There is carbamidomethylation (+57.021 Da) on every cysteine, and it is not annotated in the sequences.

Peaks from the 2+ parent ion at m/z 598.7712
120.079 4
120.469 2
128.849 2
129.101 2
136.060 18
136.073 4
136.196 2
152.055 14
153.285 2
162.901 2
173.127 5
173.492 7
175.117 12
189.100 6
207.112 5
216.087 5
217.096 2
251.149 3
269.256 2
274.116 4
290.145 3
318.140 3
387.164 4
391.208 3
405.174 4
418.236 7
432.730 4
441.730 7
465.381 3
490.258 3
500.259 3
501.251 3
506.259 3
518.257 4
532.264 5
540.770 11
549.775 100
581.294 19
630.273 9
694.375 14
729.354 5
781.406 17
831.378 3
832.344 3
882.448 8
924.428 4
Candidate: S(ph)FTSLYKDR [0.98]
Modified residues: phosphorylation on S1 | Precursor mass error: +0.3 ppm | Matched intensity: 63% | From protein: Centrosomal protein of 170 kDa (CEP170, Q5SW79) | Location: 958-966 | Taxon: Homo sapiens | Precursor neutral mass: 1195.528 Da | Order not shown by the fragments: S1-F2
Ions assigned: 120.079: imm. F | 136.073: imm. Y | 175.117: y1 | 217.096: b2-H3PO4 | 290.145: y2 | 318.140: b3-H3PO4 | 391.208: y6^2 | 405.174: b4-H3PO4 | 418.236: y3 | 432.730: y7-H2O^2 | 441.730: y7^2 | 506.259: y8-H2O^2 | 518.257: b5-H3PO4 | 549.775: precursor-H3PO4^2 | 581.294: y4 | 694.375: y5 | 781.406: y6 | 882.448: y7 | 924.428: b8-H3PO4

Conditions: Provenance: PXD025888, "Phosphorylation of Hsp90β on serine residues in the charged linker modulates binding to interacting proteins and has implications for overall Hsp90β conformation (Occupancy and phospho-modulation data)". Biological source: Homo sapiens. The instrument was Orbitrap Fusion.